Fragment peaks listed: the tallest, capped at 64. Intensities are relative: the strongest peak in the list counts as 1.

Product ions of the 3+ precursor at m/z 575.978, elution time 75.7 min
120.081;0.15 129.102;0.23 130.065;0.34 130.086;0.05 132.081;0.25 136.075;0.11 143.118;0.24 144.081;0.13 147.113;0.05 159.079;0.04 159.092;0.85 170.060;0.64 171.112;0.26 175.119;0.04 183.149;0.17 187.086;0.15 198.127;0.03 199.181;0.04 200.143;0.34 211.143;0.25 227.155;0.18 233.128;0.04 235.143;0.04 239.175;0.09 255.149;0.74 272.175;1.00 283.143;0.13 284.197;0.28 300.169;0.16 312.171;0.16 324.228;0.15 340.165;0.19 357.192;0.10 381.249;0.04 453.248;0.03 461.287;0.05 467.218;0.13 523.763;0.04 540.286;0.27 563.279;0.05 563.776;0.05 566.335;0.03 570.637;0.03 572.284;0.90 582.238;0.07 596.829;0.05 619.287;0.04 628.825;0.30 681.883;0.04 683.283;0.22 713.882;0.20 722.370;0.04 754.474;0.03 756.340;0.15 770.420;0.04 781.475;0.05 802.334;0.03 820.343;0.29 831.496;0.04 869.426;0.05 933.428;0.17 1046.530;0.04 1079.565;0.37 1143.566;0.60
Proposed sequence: WLGILPLLHTC(cam)M(ox)QK - confident, 99%
Modifications: carbamidomethylation on C11 and oxidation on M12; Elemental formula: C79H128N20O19S2; Calculated monoisotopic mass: 1724.9106 Da; Share of listed intensity explained: 66%; Bond coverage: 11 of 13; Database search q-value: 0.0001; Source protein: E3 ubiquitin-protein ligase RNF213 (Rnf213, E9Q555); Location: 664-677; Organism: Mus musculus; Neutral mass: 1724.912 Da; Residues whose order the peaks leave open: C11-Q13
Peak assignments: 129.102 is y(1)-H2O, 130.086 is y(1)-NH3, 143.118 is internal LG-CO, 147.113 is y(1), 159.092 is Imm-W, 171.112 is internal LG, 183.149 is internal LP-CO, 211.143 is internal LP, 272.175 is a(2), 284.197 is internal LGI, 300.169 is b(2), 324.228 is internal ILP, 357.192 is b(3), 381.249 is internal GILP, 461.287 is internal PLLH, 467.218 is y(7)(2+), 523.763 is y(8)(2+), 540.286 is y(9)-CH4SO(2+), 563.279 is y(9)-H2O(2+), 563.776 is y(9)-NH3(2+), 572.284 is y(9)(2+), 582.238 is y(4), 596.829 is y(10)-CH4SO(2+), 619.287 is y(5)-CH4SO, 628.825 is y(10)(2+), 681.883 is y(12)-CH4SO(2+), 683.283 is y(5), 713.882 is y(12)(2+), 756.340 is y(6)-CH4SO, 770.420 is y(13)(2+), 802.334 is y(6)-H2O, 820.343 is y(6), 869.426 is y(7)-CH4SO, 933.428 is y(7), 1079.565 is y(9)-CH4SO, 1143.566 is y(9)

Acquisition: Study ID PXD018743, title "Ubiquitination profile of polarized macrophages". The material is from Mus musculus. The sample: material: macrophages; treatment: interleukin-4; extract: K-ε-GG ubiquitin remnant peptide enrichment. Digestion enzyme: trypsin. MS instrument: Q Exactive | fragmentation: HCD.